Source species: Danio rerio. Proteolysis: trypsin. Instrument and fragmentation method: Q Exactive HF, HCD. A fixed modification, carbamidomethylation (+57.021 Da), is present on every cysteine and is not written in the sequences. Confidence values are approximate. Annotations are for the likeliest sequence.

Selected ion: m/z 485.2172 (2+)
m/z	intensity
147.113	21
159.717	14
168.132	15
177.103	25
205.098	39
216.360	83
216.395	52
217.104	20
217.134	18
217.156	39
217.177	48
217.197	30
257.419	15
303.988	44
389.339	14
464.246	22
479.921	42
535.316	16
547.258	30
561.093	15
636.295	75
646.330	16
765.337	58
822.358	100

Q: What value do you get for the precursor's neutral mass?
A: The neutral mass is 968.420 Da, from (m/z − 1.00728) × 2.

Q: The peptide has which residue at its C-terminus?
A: R = arginine.

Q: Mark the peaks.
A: y4 = 464.246, y6 = 636.295, y7 = 765.337, y8 = 822.358, b2 = 205.098, a2 = 177.103

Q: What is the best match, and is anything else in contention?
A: FGEGDSTTR
Estimated probability: 99%

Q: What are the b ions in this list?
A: b2.

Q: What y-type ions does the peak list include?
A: y4, y6, y7 and y8.

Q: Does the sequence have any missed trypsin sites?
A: No site was missed.